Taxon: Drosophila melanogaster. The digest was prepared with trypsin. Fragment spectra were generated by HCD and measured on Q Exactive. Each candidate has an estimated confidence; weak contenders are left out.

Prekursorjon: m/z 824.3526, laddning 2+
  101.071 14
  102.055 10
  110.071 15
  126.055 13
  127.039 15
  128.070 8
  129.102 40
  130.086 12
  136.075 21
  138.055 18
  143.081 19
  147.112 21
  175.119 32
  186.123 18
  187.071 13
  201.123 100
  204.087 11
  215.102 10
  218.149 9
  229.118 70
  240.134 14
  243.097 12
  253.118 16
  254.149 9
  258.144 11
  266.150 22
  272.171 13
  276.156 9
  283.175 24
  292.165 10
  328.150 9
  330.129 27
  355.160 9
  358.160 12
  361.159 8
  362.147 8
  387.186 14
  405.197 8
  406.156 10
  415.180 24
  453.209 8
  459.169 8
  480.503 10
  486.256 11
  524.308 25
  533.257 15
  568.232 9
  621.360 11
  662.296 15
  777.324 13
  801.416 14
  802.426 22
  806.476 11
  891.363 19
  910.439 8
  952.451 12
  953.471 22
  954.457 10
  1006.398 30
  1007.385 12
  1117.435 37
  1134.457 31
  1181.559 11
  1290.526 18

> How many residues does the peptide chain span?
Length: 14 residues.

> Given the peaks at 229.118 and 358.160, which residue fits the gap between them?
Spacing 129.042 -> glutamate (E), residue mass 129.043.

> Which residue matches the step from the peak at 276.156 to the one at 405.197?
Gap of 129.041 observed, consistent with residue mass 129.043 for glutamate (E).

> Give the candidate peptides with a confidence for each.
1. DLEGVQDNDEQEEK [99%]

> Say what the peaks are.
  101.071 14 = imm(Q)
  102.055 10 = imm(E)
  110.071 15 = ?
  126.055 13 = ?
  127.039 15 = ?
  128.070 8 = ?
  129.102 40 = y1-H2O+
  130.086 12 = y1-NH3+
  136.075 21 = ?
  138.055 18 = ?
  143.081 19 = ?
  147.112 21 = y1+
  175.119 32 = ?
  186.123 18 = ?
  187.071 13 = internal EG
  201.123 100 = a2+
  204.087 11 = ?
  215.102 10 = ?
  218.149 9 = ?
  229.118 70 = b2+
  240.134 14 = ?
  243.097 12 = ?
  253.118 16 = ?
  254.149 9 = ?
  258.144 11 = y2-H2O+
  266.150 22 = ?
  272.171 13 = ?
  276.156 9 = y2+
  283.175 24 = ?
  292.165 10 = ?
  328.150 9 = ?
  330.129 27 = ?
  355.160 9 = ?
  358.160 12 = b3+
  361.159 8 = ?
  362.147 8 = ?
  387.186 14 = y3-H2O+
  405.197 8 = y3+
  406.156 10 = ?
  415.180 24 = b4+
  453.209 8 = ?
  459.169 8 = ?
  480.503 10 = ?
  486.256 11 = ?
  524.308 25 = ?
  533.257 15 = y4+
  568.232 9 = ?
  621.360 11 = ?
  662.296 15 = y5+
  777.324 13 = y6+
  801.416 14 = ?
  802.426 22 = ?
  806.476 11 = ?
  891.363 19 = y7+
  910.439 8 = ?
  952.451 12 = ?
  953.471 22 = ?
  954.457 10 = ?
  1006.398 30 = y8+
  1007.385 12 = ?
  1117.435 37 = y9-NH3+
  1134.457 31 = y9+
  1181.559 11 = ?
  1290.526 18 = y11+

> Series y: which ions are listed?
y1, y2, y3, y4, y5, y6, y7, y8, y9 and y11.

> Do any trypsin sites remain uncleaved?
No, none.

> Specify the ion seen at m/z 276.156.
Peak m/z 276.156 -> y2+: the last 2 residues (EK), charge 1+.

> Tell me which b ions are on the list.
b2, b3 and b4.